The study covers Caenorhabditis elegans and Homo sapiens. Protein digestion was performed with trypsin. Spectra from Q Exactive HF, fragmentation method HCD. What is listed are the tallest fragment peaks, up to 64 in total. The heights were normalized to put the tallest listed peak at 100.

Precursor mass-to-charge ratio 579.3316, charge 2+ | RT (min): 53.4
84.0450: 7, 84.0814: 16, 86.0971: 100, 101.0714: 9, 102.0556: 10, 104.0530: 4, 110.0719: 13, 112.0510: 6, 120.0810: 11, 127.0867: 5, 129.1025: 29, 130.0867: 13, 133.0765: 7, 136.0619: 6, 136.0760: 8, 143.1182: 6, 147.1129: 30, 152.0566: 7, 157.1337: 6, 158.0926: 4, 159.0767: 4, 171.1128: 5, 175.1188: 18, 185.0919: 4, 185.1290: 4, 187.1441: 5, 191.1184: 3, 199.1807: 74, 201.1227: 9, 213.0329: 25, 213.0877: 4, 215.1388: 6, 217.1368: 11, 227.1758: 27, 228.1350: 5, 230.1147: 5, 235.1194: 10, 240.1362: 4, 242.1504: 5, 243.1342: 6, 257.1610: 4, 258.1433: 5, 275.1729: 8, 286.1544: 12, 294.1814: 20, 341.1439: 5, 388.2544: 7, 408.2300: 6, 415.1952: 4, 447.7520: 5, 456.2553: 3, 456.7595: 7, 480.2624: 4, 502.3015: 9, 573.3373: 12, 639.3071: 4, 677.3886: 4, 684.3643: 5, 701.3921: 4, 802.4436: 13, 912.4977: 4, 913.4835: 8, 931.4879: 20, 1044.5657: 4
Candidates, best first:
- LLETQANLQK	0.99
PTMs: none
Precursor mass error: +3.0 ppm
Bond coverage: 9 of 9
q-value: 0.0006
What each peak is:
| m/z | ion |
|---|---|
| 84.0450 | imm E-H2O |
| 84.0814 | imm K-NH3 |
| 86.0971 | imm L/I |
| 101.0714 | imm Q |
| 102.0556 | imm E |
| 129.1025 | y1-H2O |
| 130.0867 | y1-NH3 |
| 147.1129 | y1 |
| 199.1807 | a2 |
| 215.1388 | internal LE-CO |
| 227.1758 | b2 |
| 228.1350 | internal NL |
| 230.1147 | internal TQ |
| 242.1504 | internal LQ |
| 243.1342 | internal LE |
| 257.1610 | y2-H2O |
| 258.1433 | y2-NH3 |
| 275.1729 | y2 |
| 388.2544 | y3 |
| 415.1952 | internal TQAN |
| 502.3015 | y4 |
| 573.3373 | y5 |
| 684.3643 | y6-NH3 |
| 701.3921 | y6 |
| 802.4436 | y7 |
| 913.4835 | y8-H2O |
| 931.4879 | y8 |
| 1044.5657 | y9 |